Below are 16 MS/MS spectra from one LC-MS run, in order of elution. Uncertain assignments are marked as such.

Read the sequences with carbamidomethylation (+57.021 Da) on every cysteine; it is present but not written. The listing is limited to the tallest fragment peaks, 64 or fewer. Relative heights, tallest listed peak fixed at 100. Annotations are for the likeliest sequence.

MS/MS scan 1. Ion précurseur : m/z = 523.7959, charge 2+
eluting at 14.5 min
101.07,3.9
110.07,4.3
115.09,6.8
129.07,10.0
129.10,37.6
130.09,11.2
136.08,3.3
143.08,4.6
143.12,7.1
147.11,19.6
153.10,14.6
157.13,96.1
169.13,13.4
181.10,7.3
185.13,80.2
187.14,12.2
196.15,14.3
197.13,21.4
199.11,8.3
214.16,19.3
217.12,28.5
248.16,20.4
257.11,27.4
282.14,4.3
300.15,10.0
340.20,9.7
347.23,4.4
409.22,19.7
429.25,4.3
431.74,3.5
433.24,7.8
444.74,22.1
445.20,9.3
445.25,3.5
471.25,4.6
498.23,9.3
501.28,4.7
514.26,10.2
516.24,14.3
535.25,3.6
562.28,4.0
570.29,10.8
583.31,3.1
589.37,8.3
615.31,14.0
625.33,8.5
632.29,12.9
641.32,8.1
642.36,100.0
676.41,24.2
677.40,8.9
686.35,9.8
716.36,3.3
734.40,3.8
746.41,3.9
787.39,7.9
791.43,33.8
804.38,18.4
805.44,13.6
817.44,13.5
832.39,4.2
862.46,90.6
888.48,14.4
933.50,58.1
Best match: unknown

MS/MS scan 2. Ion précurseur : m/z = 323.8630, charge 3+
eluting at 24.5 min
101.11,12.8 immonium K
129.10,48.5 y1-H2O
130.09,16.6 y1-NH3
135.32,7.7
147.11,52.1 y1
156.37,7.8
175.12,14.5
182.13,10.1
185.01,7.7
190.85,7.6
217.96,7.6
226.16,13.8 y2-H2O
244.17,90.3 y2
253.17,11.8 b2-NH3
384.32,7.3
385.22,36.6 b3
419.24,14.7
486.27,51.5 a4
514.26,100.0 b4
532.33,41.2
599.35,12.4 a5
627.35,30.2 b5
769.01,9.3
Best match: LRDEIVPK (prob. 0.95)
Mass error: +1.7 ppm

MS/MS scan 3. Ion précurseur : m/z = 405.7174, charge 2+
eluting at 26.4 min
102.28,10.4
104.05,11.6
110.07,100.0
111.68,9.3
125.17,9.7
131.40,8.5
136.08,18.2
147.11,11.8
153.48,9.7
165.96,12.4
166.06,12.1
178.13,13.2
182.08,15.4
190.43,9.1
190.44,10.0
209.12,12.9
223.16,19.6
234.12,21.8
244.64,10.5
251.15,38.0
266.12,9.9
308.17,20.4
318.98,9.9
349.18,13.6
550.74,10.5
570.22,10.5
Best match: no confident match

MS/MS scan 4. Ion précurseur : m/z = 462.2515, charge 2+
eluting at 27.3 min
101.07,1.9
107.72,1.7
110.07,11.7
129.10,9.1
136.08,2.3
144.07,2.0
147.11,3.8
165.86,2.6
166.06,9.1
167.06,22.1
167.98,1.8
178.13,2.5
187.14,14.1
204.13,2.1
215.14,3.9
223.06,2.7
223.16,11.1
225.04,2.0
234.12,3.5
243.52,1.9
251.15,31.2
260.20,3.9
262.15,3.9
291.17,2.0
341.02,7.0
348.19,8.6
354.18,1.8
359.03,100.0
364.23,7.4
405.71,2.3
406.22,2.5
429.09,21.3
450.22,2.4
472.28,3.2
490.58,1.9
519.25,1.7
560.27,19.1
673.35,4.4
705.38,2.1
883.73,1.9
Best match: unassigned

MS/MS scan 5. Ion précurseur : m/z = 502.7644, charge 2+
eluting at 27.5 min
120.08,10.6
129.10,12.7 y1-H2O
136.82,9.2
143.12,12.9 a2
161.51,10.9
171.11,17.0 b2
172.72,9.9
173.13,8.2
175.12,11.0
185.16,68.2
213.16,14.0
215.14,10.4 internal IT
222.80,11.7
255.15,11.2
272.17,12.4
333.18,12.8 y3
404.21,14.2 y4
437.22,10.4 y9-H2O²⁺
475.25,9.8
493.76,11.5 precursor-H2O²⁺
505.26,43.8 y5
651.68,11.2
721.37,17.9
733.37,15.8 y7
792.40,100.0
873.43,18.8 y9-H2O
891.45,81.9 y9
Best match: IGTDITAADK (prob. 0.95)
Mass error: -4.3 ppm

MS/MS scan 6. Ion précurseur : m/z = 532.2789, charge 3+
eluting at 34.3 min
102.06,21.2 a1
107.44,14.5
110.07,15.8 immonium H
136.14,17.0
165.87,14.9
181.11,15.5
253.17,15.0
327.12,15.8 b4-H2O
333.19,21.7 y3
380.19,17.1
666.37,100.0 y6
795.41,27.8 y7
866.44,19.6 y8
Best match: EGGTVTAIAEPVHTGR (prob. 0.90)
Mass error: +2.4 ppm

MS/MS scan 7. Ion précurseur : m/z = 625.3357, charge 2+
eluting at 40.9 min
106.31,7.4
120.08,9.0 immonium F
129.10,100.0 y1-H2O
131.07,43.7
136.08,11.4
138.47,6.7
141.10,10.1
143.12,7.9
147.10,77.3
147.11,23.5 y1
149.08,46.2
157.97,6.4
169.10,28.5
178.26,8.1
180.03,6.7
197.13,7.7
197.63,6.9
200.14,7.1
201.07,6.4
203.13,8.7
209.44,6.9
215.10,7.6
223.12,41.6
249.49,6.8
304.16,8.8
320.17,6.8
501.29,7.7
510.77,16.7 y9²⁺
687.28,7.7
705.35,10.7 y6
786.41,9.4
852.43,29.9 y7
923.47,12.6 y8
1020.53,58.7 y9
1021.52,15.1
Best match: KTPAFMADQIK (prob. 0.90)
Mass error: +2.6 ppm

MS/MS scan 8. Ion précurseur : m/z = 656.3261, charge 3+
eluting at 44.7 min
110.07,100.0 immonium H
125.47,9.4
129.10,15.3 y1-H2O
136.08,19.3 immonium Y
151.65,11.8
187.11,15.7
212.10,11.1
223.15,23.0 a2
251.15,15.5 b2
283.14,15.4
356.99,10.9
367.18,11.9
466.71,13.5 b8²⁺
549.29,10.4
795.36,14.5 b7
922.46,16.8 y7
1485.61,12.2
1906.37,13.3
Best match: HLQTEGEHLYEQLNQK (prob. 0.90)
Mass error: +1.0 ppm

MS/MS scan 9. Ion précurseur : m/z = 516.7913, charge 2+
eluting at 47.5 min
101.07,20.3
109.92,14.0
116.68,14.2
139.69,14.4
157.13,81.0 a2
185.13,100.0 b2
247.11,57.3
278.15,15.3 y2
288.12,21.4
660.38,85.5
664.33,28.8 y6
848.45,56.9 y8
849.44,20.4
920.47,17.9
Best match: LAALSEAVMK (prob. 0.80)

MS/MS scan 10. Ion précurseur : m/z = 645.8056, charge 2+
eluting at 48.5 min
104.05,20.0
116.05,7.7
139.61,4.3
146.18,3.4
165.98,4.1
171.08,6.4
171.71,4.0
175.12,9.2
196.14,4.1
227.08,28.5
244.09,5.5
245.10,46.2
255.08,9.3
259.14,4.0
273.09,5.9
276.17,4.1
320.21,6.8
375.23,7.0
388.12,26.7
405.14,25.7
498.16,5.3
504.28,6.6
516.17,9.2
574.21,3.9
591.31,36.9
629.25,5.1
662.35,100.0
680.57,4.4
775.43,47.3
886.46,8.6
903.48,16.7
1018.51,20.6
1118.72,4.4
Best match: no peptide assigned

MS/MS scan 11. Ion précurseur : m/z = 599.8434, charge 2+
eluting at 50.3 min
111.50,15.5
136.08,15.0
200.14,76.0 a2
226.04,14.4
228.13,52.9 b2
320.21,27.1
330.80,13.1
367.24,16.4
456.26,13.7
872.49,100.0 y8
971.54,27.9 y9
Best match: NLVSGPEIITR (prob. 0.60)

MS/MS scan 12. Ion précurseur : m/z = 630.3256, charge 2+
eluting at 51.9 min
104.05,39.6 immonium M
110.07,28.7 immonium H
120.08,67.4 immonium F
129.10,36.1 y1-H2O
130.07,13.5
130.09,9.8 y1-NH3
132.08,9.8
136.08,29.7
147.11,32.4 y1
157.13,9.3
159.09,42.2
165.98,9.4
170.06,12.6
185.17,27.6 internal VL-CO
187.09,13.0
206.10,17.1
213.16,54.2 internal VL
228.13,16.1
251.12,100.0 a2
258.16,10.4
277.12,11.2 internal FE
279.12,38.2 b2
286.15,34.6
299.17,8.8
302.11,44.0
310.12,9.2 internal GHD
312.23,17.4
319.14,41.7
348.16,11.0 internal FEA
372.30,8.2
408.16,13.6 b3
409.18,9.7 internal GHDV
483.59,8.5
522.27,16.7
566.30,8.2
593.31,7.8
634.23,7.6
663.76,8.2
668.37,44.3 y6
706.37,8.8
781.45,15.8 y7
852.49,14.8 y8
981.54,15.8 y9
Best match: MFEAIGHDVLK (prob. 0.90)
Mass error: -1.1 ppm

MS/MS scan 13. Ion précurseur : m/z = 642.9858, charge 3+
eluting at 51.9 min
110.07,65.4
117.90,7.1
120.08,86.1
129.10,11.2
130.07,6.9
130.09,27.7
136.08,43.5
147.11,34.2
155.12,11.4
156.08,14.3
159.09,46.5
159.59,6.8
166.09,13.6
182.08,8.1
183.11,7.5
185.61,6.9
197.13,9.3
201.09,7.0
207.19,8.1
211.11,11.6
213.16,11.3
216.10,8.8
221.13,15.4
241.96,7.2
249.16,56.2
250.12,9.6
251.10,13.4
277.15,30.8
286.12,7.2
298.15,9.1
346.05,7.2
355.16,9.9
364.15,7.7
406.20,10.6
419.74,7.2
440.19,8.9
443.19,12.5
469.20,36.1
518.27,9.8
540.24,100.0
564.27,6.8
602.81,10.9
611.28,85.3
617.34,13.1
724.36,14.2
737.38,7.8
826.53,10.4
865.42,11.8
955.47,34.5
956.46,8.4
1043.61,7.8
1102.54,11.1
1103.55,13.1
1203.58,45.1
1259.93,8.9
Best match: no confident match

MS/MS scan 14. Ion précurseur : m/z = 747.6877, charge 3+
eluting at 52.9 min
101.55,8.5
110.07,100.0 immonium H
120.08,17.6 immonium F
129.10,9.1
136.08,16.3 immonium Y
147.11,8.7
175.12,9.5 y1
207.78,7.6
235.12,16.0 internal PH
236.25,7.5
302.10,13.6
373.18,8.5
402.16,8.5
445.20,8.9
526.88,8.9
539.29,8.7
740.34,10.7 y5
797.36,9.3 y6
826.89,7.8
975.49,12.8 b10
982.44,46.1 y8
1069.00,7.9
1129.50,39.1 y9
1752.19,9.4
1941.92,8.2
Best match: AGDPHIEALAHFNAGICYER (prob. 0.90)
Mass error: -0.9 ppm

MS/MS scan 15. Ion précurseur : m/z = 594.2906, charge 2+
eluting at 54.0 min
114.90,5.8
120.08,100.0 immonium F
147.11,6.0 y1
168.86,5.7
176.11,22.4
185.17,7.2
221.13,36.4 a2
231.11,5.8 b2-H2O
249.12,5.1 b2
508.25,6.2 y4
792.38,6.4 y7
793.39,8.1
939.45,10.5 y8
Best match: FTFNGLEMTK (prob. 0.75)

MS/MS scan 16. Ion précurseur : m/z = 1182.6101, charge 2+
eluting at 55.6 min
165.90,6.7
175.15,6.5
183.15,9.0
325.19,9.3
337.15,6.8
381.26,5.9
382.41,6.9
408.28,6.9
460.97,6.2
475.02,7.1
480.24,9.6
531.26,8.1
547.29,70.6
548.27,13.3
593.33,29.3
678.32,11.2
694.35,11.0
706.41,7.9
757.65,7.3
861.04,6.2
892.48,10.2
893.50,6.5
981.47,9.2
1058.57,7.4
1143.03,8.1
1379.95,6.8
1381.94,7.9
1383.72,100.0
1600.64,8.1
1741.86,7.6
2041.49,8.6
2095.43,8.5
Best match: no peptide assigned

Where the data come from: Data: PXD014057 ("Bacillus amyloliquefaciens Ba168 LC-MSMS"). Species of origin: Bacillus amyloliquefaciens. The sample: strain: Ba168 (CGMCC 6462); material: culture supernatant proteins; medium: inorganic nitrogen medium (glucose, ammonium sulfate); time: 72 h; extract: ammonium sulfate precipitate, tryptic digest. Proteolysis: trypsin. Acquired on Q Exactive.